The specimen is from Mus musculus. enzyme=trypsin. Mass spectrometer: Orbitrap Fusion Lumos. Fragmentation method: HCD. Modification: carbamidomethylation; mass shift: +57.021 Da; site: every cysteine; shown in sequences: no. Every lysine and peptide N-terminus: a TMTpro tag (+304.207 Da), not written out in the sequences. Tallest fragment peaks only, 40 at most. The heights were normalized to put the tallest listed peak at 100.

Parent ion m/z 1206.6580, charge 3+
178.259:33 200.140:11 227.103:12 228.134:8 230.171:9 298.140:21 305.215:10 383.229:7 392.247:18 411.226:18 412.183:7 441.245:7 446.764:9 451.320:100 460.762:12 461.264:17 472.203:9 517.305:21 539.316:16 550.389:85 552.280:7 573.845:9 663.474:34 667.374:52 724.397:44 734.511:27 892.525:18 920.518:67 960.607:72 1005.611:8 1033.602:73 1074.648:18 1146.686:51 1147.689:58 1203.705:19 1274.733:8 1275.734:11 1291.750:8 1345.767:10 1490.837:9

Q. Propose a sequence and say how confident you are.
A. SFQGPVLIGSAQGGVNIEDVAAENPEAIVK
ID confidence: 99%
Competing matches: none in contention

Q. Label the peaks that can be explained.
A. 451.320 [y(1)]; 550.389 [y(2)]; 1033.602 [b(7)]; 960.607 [y(6)]; 920.518 [b(6)]; 1147.689 [b(8) 13C]; 667.374 [b(3)]; 1146.686 [b(8)]; 724.397 [b(4)]; 663.474 [y(3)]; 734.511 [y(4)]; 298.140 [PEA internal]; 1203.705 [b(9)]; 1074.648 [y(7)]; 392.247 [b(1)]; 411.226 [PEAI internal]; 892.525 [a(6)]; 539.316 [b(2)]; 227.103 [PE internal]; 200.140 [NI-CO internal]; 1275.734 [y(9) 13C]; 305.215 [intact tag]; 1345.767 [y(10)]; 472.203 [NIED internal]; 228.134 [NI internal]; 1005.611 [a(7)]; 1274.733 [y(9)]; 412.183 [AENP internal]

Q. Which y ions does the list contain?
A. y1, y2, y3, y4, y6, y7, y9 and y10.

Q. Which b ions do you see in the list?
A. b1, b2, b3, b4, b6, b7, b8 and b9.

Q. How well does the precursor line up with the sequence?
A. The calculated m/z equals 1206.6605; accordingly, the error equals -2.1 ppm.

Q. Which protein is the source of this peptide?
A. Succinate--CoA ligase [ADP-forming] subunit beta, mitochondrial (Sucla2, Q9Z2I9), residues 176 to 205.